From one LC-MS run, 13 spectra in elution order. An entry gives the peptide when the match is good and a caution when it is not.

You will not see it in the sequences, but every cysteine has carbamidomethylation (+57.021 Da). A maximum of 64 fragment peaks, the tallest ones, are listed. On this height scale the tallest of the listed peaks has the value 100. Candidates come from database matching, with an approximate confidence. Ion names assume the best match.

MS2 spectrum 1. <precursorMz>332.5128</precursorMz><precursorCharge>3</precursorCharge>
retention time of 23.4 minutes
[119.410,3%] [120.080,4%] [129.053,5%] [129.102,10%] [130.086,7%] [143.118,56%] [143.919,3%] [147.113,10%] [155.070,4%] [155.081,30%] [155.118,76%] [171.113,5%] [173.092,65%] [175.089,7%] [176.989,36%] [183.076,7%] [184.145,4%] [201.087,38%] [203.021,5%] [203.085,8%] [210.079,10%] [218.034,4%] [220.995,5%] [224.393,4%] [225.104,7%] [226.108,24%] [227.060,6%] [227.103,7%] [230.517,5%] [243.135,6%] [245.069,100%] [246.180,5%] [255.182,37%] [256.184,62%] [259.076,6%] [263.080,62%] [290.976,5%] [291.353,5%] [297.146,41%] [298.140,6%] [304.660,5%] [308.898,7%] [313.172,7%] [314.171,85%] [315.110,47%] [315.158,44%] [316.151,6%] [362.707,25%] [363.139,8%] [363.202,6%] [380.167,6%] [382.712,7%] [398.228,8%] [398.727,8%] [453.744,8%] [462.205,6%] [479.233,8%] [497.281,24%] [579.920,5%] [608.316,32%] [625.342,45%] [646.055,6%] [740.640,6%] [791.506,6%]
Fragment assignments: 147.113 is y1, 246.180 is y2, 497.281 is y4, 625.342 is y5, 313.172 is y5²⁺, 362.707 is y6²⁺, 398.228 is y7²⁺, 201.087 is b2, 129.102 is y1-H2O, 130.086 is y1-NH3, 608.316 is y5-NH3, 304.660 is y5-NH3²⁺, 453.744 is y8-H2O²⁺, 183.076 is b2-H2O, 173.092 is a2, 380.167 is QNH internal, 479.233 is VQNH internal
First choice: AEAVQNHVK
ID confidence: confident, 99%
Formula: C42H70N14O14; Calculated mass: 994.5196 Da; From protein: Thioredoxin reductase 2, mitochondrial (TXNRD2, Q9NNW7); Observed mass: 994.517 Da

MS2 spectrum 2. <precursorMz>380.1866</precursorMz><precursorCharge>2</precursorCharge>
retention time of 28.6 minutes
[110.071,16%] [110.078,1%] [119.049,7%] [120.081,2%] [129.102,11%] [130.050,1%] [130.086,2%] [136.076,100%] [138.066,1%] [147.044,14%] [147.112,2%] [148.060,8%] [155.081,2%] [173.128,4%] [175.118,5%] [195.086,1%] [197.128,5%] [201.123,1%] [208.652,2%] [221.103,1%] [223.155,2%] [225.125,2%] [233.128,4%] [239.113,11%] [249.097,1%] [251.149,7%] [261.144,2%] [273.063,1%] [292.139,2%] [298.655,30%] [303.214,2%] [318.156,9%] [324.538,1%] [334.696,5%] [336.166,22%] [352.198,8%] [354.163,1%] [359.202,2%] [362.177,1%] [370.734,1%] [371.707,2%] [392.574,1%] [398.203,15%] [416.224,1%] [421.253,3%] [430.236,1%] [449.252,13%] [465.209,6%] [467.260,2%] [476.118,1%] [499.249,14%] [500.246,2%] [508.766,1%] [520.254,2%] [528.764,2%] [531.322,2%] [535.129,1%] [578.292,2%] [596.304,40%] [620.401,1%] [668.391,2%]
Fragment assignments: 148.060 is y1, 261.144 is y2, 398.203 is y3, 499.249 is y4, 596.304 is y5, 298.655 is y5²⁺, 130.050 is y1-H2O, 578.292 is y5-H2O, 233.128 is a2, 221.103 is TH-H2O internal, 223.155 is HI-CO internal, 239.113 is TH internal, 251.149 is HI internal, 318.156 is PTH-H2O internal, 336.166 is PTH internal, 352.198 is THI internal, 449.252 is PTHI internal, 110.071 is Imm-H, 136.076 is Imm-Y
First choice: YPTHIE
ID confidence: confident, 98%
Formula: C35H50N8O11; Calculated mass: 758.3599 Da; From protein: Thioredoxin reductase 2, mitochondrial (TXNRD2, Q9NNW7); Observed mass: 758.359 Da

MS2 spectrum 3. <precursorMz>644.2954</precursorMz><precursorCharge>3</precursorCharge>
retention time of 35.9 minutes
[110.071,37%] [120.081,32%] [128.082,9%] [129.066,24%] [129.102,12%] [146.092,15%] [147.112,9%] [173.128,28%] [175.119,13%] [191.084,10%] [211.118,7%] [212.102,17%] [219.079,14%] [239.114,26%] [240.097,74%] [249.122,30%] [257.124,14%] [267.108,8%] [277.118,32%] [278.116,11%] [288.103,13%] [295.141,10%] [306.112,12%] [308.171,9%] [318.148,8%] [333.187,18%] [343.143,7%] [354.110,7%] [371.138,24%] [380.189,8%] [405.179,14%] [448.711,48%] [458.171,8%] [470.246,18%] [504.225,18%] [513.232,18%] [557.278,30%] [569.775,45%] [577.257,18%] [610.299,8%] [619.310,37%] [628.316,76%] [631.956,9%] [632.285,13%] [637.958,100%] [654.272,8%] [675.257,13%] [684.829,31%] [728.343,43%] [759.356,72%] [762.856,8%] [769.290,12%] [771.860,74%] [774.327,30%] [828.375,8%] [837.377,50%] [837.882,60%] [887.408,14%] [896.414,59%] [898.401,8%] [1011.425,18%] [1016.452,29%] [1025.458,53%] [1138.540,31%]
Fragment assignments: 175.119 is y1, 333.187 is y3, 470.246 is y4, 557.278 is y5, 628.316 is y6, 759.356 is y7, 896.414 is y8, 448.711 is y8²⁺, 1025.458 is y9, 513.232 is y9²⁺, 1138.540 is y10, 569.775 is y10²⁺, 619.310 is y11²⁺, 684.829 is y12²⁺, 728.343 is y13²⁺, 771.860 is y14²⁺, 837.377 is y15²⁺, 257.124 is b2, 610.299 is y6-H2O, 504.225 is y9-H2O²⁺, 762.856 is y14-H2O²⁺, 828.375 is y15-H2O²⁺, 239.114 is b2-H2O, 240.097 is b2-NH3, 371.138 is b3-NH3, 458.171 is b4-NH3, 675.257 is b6-H2O, 774.327 is b7-H2O, 887.408 is b8-H2O, 1016.452 is b9-H2O, 577.257 is b10-H2O²⁺, 637.958 is precursor-H2O³⁺, 191.084 is MS-CO internal, 219.079 is MS internal, 267.108 is EH internal, 288.103 is MSS-H2O internal, 306.112 is MSS internal, 318.148 is SMV internal, 380.189 is IEH internal, 405.179 is SSMV internal, 110.071 is Imm-H, 837.882 is y15²⁺ 13C
First choice: QQMSSMVIEHMASHGTR at M+1
ID confidence: probable, 90%
Formula: C77H128N26O26S3; Calculated mass: 1928.8655 Da; From protein: Thioredoxin reductase 2, mitochondrial (TXNRD2, Q9NNW7); Observed mass: 1929.864 Da (M+1 peak)

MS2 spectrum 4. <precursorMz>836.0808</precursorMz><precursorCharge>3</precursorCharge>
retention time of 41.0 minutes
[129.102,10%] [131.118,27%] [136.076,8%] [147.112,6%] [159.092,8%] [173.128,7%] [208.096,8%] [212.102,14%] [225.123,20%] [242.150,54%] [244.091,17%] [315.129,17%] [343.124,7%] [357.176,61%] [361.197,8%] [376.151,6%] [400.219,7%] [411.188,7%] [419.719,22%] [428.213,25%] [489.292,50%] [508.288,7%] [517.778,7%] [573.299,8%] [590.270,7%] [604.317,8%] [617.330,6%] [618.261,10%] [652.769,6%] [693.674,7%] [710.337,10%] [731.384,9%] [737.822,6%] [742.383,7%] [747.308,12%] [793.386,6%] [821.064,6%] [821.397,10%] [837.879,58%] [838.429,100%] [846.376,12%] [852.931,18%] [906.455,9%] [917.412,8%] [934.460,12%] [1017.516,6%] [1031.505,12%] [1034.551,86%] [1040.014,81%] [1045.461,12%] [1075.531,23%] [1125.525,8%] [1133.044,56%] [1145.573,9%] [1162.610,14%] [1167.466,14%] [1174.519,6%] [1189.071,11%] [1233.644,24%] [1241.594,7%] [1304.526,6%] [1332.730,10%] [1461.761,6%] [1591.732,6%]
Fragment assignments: 147.112 is y1, 489.292 is y3, 604.317 is y4, 838.429 is y6, 419.719 is y6²⁺, 1034.551 is y8, 517.778 is y8²⁺, 1162.610 is y9, 1233.644 is y10, 617.330 is y10²⁺, 1461.761 is y12, 731.384 is y12²⁺, 852.931 is y14²⁺, 934.460 is y15²⁺, 1040.014 is y17²⁺, 1075.531 is y18²⁺, 1133.044 is y19²⁺, 242.150 is b2, 357.176 is b3, 428.213 is b4, 1045.461 is b9, 1174.519 is b10, 129.102 is y1-H2O, 821.397 is y6-NH3, 1017.516 is y8-NH3, 1145.573 is y9-NH3, 573.299 is y9-NH3²⁺, 1031.505 is y17-NH3²⁺, 225.123 is b2-NH3, 411.188 is b4-NH3, 400.219 is a4, 212.102 is PN internal, 244.091 is QD internal, 315.129 is QDA internal, 747.308 is PNYGWE internal, 136.076 is Imm-Y, 159.092 is Imm-W
First choice: IQDAPNYGWEVAQPVPHDWRK
ID confidence: confident, 99%
Formula: C115H164N32O32; Calculated mass: 2505.2189 Da; From protein: Thioredoxin reductase 2, mitochondrial (TXNRD2, Q9NNW7); Observed mass: 2505.221 Da

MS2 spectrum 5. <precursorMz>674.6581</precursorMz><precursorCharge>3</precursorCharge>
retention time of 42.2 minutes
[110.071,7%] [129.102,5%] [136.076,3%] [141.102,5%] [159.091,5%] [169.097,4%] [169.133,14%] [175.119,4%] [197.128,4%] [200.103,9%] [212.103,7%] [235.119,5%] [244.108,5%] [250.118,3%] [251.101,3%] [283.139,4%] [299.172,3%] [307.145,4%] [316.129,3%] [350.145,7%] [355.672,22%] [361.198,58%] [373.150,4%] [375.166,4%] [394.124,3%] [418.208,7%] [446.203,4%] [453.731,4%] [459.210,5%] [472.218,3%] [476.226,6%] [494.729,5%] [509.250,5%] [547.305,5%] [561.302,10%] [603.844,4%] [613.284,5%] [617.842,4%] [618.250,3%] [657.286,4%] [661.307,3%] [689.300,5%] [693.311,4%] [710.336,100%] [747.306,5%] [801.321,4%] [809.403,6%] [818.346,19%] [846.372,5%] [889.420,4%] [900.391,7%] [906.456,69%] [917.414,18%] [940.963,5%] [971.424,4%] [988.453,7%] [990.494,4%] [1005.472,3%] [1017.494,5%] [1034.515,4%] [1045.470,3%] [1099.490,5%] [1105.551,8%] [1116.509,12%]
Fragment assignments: 175.119 is y1, 361.198 is y2, 476.226 is y3, 613.284 is y4, 307.145 is y4²⁺, 710.336 is y5, 355.672 is y5²⁺, 809.403 is y6, 906.456 is y7, 453.731 is y7²⁺, 1034.515 is y8, 1105.551 is y9, 169.097 is b2, 283.139 is b3, 446.203 is b4, 689.300 is b6, 818.346 is b7, 917.414 is b8, 988.453 is b9, 1116.509 is b10, 693.311 is y5-NH3, 1017.494 is y8-NH3, 509.250 is y8-NH3²⁺, 801.321 is b7-NH3, 900.391 is b8-NH3, 971.424 is b9-NH3, 1099.490 is b10-NH3, 141.102 is a2, 418.208 is a4, 661.307 is a6, 889.420 is a8, 169.133 is PV-CO internal, 197.128 is PV internal, 200.103 is AQ internal, 212.103 is PN internal, 235.119 is PH internal, 244.108 is GW internal, 299.172 is VAQ internal, 316.129 is WE internal, 350.145 is PHD internal, 373.150 is GWE internal, 375.166 is PNY internal, 472.218 is GWEV internal, 747.306 is PNYGWE internal, 110.071 is Imm-H, 136.076 is Imm-Y, 159.091 is Imm-W
First choice: APNYGWEVAQPVPHDWR
ID confidence: probable, 95%
Formula: C94H128N26O25; Calculated mass: 2020.9544 Da; From protein: Thioredoxin reductase 2, mitochondrial (TXNRD2, Q9NNW7); Observed mass: 2020.952 Da

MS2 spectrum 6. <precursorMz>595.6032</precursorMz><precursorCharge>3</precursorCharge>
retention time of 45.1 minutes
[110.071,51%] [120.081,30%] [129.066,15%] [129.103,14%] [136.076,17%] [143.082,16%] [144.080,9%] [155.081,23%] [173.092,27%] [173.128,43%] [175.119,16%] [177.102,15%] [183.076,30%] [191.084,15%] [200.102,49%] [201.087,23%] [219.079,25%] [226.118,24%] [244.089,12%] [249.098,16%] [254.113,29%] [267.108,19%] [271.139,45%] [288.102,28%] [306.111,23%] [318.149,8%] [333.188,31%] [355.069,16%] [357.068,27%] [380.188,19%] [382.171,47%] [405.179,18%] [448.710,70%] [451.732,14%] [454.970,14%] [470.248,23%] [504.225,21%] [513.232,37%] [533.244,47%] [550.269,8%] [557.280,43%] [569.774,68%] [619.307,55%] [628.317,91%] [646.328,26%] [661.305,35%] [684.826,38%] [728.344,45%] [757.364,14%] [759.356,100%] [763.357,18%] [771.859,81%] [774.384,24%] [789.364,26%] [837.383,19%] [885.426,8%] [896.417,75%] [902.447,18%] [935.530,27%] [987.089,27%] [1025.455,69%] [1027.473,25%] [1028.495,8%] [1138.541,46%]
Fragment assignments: 175.119 is y1, 333.188 is y3, 470.248 is y4, 557.280 is y5, 628.317 is y6, 759.356 is y7, 896.417 is y8, 448.710 is y8²⁺, 1025.455 is y9, 513.232 is y9²⁺, 1138.541 is y10, 569.774 is y10²⁺, 619.307 is y11²⁺, 684.826 is y12²⁺, 728.344 is y13²⁺, 771.859 is y14²⁺, 837.383 is y15²⁺, 504.225 is y9-H2O²⁺, 191.084 is MS-CO internal, 219.079 is MS internal, 249.098 is EH-H2O internal, 267.108 is EH internal, 288.102 is MSS-H2O internal, 306.111 is MSS internal, 318.149 is SMV internal, 405.179 is SSMV internal, 110.071 is Imm-H
First choice: (-17.03)-QMSSMVIEHMASHGTR
ID confidence: confident, 99%
Formula: C72H117N23O24S3; Calculated mass: 1783.7804 Da; From protein: Thioredoxin reductase 2, mitochondrial (TXNRD2, Q9NNW7); Observed mass: 1783.788 Da

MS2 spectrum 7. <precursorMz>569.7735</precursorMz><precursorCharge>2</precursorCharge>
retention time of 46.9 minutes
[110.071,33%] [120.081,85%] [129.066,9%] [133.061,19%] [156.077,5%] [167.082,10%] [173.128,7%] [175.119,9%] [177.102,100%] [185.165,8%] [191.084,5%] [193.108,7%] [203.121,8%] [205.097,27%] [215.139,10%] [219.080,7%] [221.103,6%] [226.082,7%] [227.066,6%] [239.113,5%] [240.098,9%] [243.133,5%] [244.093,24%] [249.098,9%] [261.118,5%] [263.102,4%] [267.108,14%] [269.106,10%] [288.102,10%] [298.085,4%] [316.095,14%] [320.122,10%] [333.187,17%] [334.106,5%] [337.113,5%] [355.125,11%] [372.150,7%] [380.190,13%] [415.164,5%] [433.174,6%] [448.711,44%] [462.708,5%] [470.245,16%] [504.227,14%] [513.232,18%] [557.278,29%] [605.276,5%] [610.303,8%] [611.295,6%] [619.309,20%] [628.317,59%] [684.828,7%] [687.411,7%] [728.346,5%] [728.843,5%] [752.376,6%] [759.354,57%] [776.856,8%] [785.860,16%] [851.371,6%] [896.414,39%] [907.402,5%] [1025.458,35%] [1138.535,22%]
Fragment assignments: 175.119 is y1, 333.187 is y3, 470.245 is y4, 557.278 is y5, 628.317 is y6, 759.354 is y7, 896.414 is y8, 448.711 is y8²⁺, 1025.458 is y9, 513.232 is y9²⁺, 243.133 is b2, 380.190 is b3, 610.303 is y6-H2O, 504.227 is y9-H2O²⁺, 215.139 is a2, 1138.535 is precursor, 239.113 is EH-CO internal, 249.098 is EH-H2O internal, 267.108 is EH internal, 269.106 is HM internal, 110.071 is Imm-H
First choice: IEHMASHGTR
ID confidence: confident, 99%
Formula: C46H75N17O15S; Calculated mass: 1137.5349 Da; From protein: Thioredoxin reductase 2, mitochondrial (TXNRD2, Q9NNW7); Observed mass: 1137.532 Da

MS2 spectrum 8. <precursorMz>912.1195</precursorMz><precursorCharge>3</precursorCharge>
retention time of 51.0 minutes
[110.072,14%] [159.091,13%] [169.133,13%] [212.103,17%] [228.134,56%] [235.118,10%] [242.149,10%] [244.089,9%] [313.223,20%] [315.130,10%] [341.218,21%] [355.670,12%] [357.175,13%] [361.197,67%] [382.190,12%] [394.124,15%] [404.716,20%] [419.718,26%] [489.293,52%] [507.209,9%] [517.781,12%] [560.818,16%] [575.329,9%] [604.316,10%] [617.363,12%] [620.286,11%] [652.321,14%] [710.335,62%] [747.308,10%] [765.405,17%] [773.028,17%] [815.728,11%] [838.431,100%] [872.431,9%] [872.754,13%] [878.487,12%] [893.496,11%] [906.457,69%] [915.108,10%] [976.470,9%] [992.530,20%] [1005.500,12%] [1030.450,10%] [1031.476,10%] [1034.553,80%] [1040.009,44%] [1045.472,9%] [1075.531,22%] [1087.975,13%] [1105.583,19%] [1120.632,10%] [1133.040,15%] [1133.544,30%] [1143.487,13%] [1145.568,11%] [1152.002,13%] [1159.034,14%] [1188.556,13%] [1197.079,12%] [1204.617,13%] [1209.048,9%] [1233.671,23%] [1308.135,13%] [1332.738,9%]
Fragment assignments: 489.293 is y3, 604.316 is y4, 838.431 is y6, 419.718 is y6²⁺, 1034.553 is y8, 517.781 is y8²⁺, 1040.009 is y17²⁺, 1075.531 is y18²⁺, 1133.040 is y19²⁺, 1197.079 is y20²⁺, 228.134 is b3, 341.218 is b4, 1188.556 is y20-NH3²⁺, 313.223 is a4, 212.103 is PN internal, 235.118 is PH internal, 242.149 is IQ internal, 315.130 is QDA internal, 357.175 is IQD internal, 747.308 is PNYGWE internal, 110.072 is Imm-H, 159.091 is Imm-W, 1133.544 is y19²⁺ 13C
First choice: GGLIQDAPNYGWEVAQPVPHDWRK at M+1
ID confidence: probable, 90%
Formula: C125H181N35O35; Calculated mass: 2732.3459 Da; From protein: Thioredoxin reductase 2, mitochondrial (TXNRD2, Q9NNW7); Observed mass: 2733.337 Da (M+1 peak)

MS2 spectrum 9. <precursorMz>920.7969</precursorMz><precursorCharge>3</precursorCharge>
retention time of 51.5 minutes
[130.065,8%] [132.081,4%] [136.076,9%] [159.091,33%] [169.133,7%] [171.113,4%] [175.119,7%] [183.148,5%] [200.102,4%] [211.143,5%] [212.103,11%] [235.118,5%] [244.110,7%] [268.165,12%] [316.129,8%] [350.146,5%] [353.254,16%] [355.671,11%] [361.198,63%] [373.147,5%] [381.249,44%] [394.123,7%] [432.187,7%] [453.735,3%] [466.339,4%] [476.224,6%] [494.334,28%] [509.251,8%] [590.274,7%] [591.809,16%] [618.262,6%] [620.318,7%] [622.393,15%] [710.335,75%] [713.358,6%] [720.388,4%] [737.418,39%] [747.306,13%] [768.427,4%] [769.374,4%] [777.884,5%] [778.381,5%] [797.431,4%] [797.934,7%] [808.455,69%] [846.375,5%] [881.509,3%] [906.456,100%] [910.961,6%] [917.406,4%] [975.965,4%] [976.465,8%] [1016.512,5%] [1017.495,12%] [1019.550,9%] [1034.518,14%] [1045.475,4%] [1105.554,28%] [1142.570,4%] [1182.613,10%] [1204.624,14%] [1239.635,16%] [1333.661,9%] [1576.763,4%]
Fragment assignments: 175.119 is y1, 361.198 is y2, 476.224 is y3, 710.335 is y5, 355.671 is y5²⁺, 906.456 is y7, 453.735 is y7²⁺, 1034.518 is y8, 1105.554 is y9, 1204.624 is y10, 1333.661 is y11, 1576.763 is y13, 975.965 is y16²⁺, 1016.512 is y8-H2O, 1017.495 is y8-NH3, 509.251 is y8-NH3²⁺, 171.113 is GL internal, 200.102 is AQ internal, 212.103 is PN internal, 235.118 is PH internal, 244.110 is GW internal, 316.129 is WE internal, 350.146 is PHD internal, 373.147 is GWE internal, 432.187 is PNYG internal, 618.262 is PNYGW internal, 747.306 is PNYGWE internal, 136.076 is Imm-Y, 159.091 is Imm-W, 976.465 is y16²⁺ 13C
First choice: (+42.01)-LGGLIQDAPNYGWEVAQPVPHDWR
ID confidence: probable, 90%
Formula: C127H182N34O36; Calculated mass: 2759.3456 Da; From protein: Thioredoxin reductase 2, mitochondrial (TXNRD2, Q9NNW7); Observed mass: 2759.369 Da

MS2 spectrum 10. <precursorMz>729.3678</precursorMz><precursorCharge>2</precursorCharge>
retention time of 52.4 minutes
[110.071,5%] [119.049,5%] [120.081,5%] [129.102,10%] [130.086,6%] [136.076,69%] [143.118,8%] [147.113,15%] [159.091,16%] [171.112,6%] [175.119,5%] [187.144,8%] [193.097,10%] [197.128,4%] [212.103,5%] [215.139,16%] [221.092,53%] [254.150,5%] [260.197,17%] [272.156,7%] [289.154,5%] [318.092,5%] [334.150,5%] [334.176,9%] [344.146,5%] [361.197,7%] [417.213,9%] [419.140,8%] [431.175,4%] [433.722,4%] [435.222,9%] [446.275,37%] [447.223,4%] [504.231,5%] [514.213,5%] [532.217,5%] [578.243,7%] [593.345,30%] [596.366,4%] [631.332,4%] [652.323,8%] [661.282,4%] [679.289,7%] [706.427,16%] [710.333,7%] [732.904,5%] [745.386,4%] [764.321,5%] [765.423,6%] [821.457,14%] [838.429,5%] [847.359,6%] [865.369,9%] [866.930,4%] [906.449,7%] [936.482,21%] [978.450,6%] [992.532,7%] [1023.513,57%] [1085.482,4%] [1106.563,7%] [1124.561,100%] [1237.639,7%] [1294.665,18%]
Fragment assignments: 147.113 is y1, 260.197 is y2, 446.275 is y3, 593.345 is y4, 706.427 is y5, 821.457 is y6, 936.482 is y7, 1023.513 is y8, 1124.561 is y9, 1237.639 is y10, 1294.665 is y11, 221.092 is b2, 334.176 is b3, 435.222 is b4, 129.102 is y1-H2O, 130.086 is y1-NH3, 417.213 is b4-H2O, 193.097 is a2, 143.118 is GI-CO internal, 171.112 is GI internal, 187.144 is IT-CO internal, 197.128 is IT-H2O internal, 215.139 is IT internal, 318.092 is SDD internal, 344.146 is DDI internal, 419.140 is TSDD internal, 431.175 is SDDI internal, 120.081 is Imm-F, 136.076 is Imm-Y, 159.091 is Imm-W
First choice: YGITSDDIFWLK
ID confidence: confident, 99%
Formula: C70H100N14O20; Calculated mass: 1456.7238 Da; From protein: Thioredoxin reductase 2, mitochondrial (TXNRD2, Q9NNW7); Observed mass: 1456.721 Da

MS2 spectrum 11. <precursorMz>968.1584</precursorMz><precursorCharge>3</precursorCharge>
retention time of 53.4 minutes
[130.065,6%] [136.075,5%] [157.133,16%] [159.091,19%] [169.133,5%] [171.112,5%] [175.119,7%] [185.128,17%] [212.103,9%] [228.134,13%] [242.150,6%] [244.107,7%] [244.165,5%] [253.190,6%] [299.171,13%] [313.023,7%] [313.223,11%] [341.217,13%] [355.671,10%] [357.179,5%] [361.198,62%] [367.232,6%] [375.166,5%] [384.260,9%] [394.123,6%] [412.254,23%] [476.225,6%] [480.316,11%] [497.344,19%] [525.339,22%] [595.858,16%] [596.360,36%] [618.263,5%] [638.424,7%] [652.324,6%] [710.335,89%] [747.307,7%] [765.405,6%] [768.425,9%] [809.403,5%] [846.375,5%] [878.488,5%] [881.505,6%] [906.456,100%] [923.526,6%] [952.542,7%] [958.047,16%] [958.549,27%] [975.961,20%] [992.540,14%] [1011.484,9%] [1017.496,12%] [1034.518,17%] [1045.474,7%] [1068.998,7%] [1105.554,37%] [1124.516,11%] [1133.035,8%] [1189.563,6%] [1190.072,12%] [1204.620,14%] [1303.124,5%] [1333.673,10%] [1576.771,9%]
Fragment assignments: 175.119 is y1, 361.198 is y2, 476.225 is y3, 710.335 is y5, 355.671 is y5²⁺, 809.403 is y6, 906.456 is y7, 1034.518 is y8, 1105.554 is y9, 1204.620 is y10, 1333.673 is y11, 1576.771 is y13, 975.961 is y16²⁺, 1011.484 is y17²⁺, 1068.998 is y18²⁺, 1133.035 is y19²⁺, 1189.563 is y20²⁺, 1303.124 is y23²⁺, 185.128 is b2, 412.254 is b5, 525.339 is b6, 638.424 is b7, 881.505 is b9, 952.542 is b10, 1017.496 is y8-NH3, 1124.516 is y19-NH3²⁺, 157.133 is a2, 384.260 is a5, 497.344 is a6, 171.112 is LG internal, 212.103 is PN internal, 228.134 is LGG internal, 242.150 is IQ internal, 244.107 is GW internal, 299.171 is VAQ internal, 341.217 is LLGG internal, 357.179 is IQD internal, 375.166 is PNY internal, 618.263 is PNYGW internal, 747.307 is PNYGWE internal, 136.075 is Imm-Y, 159.091 is Imm-W, 1190.072 is y20²⁺ 13C
First choice: ALLGGLIQDAPNYGWEVAQPVPHDWR
ID confidence: confident, 99%
Formula: C134H196N36O37; Calculated mass: 2901.4562 Da; From protein: Thioredoxin reductase 2, mitochondrial (TXNRD2, Q9NNW7); Observed mass: 2901.453 Da

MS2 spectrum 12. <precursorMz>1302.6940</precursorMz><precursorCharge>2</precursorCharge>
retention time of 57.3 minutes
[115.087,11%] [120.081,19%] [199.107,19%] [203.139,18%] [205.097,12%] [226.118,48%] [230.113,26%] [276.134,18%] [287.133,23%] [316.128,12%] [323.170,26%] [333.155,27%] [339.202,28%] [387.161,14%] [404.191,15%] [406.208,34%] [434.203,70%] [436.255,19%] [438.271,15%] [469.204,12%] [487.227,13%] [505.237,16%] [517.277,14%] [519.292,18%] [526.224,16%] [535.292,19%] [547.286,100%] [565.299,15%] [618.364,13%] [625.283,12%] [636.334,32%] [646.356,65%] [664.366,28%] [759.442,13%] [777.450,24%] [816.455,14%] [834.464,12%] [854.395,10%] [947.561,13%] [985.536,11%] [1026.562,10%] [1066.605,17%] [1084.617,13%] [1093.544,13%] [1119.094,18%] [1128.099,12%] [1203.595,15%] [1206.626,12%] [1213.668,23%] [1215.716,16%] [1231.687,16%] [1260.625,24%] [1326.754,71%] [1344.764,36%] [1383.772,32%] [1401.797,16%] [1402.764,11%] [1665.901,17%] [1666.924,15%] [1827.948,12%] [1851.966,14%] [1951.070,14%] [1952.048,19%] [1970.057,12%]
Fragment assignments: 203.139 is y2, 535.292 is y5, 636.334 is y6, 1203.595 is y12, 1260.625 is y13, 1827.948 is y18, 565.299 is b5, 664.366 is b6, 777.450 is b7, 834.464 is b8, 947.561 is b9, 1084.617 is b10, 1231.687 is b11, 1344.764 is b12, 1401.797 is b13, 1128.099 is b22²⁺, 434.203 is b4-H2O, 547.286 is b5-H2O, 646.356 is b6-H2O, 759.442 is b7-H2O, 816.455 is b8-H2O, 1066.605 is b10-H2O, 1213.668 is b11-H2O, 1326.754 is b12-H2O, 1383.772 is b13-H2O, 1665.901 is b16-H2O, 1666.924 is b16-NH3, 1851.966 is b18-H2O, 1951.070 is b19-H2O, 1952.048 is b19-NH3, 1026.562 is b20-H2O²⁺, 1119.094 is b22-H2O²⁺, 199.107 is a2, 205.097 is GF internal, 226.118 is PQ internal, 230.113 is TQ internal, 276.134 is GFA internal, 287.133 is TQG internal, 323.170 is PPQ internal, 333.155 is QGF internal, 339.202 is PQL internal, 404.191 is QGFA internal, 436.255 is PPQL internal, 438.271 is PQLV internal, 469.204 is PNAGE internal, 120.081 is Imm-F
First choice: EPPQLVLGLHFLGPNAGEVTQGFAL
ID confidence: confident, 99%
Formula: C121H186N30O34; Calculated mass: 2603.3748 Da; From protein: Thioredoxin reductase 2, mitochondrial (TXNRD2, Q9NNW7); Observed mass: 2603.373 Da

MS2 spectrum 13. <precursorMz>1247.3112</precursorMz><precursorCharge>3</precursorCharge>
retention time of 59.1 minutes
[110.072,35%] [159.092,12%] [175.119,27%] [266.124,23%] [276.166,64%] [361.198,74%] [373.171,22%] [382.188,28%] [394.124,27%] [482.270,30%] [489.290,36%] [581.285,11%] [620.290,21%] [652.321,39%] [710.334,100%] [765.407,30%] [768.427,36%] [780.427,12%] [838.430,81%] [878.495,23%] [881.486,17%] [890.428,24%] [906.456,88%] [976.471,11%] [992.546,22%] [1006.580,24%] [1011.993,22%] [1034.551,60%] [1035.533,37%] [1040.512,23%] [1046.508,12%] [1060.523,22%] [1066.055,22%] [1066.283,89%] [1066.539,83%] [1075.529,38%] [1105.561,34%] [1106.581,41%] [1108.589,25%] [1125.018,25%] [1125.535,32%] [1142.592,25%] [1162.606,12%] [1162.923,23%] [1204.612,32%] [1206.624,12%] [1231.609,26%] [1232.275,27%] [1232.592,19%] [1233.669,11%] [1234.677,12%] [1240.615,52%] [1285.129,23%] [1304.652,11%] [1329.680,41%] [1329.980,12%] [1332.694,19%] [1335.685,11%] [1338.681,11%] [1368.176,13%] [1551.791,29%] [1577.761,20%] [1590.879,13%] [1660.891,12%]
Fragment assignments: 175.119 is y1, 361.198 is y2, 710.334 is y5, 906.456 is y7, 1105.561 is y9, 1204.612 is y10, 976.471 is y16²⁺, 1011.993 is y17²⁺, 1551.791 is y28²⁺, 1125.018 is y19-NH3²⁺, 992.546 is b19-NH3²⁺, 382.188 is LMH internal, 110.072 is Imm-H, 159.092 is Imm-W
First choice: KKLMHQAALLGGLIQDAPN(+0.98)YGWEVAQPVPHDWR
ID confidence: possible, 40%
Alternative assignments: KLMHQAALLGGLIQDAPNYGWEVAQPVPHDWRK at M+1 [unlikely, 20%]; KKLMHQ(+0.98)AALLGGLIQDAPNYGWEVAQPVPHDWR [unlikely, 10%]; KKLMHQAALLGGLIQ(+0.98)DAPNYGWEVAQPVPHDWR [unlikely, 10%]
Observed mass: 3738.912 Da

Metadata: The sample is from Homo sapiens. The method of fragmentation was HCD.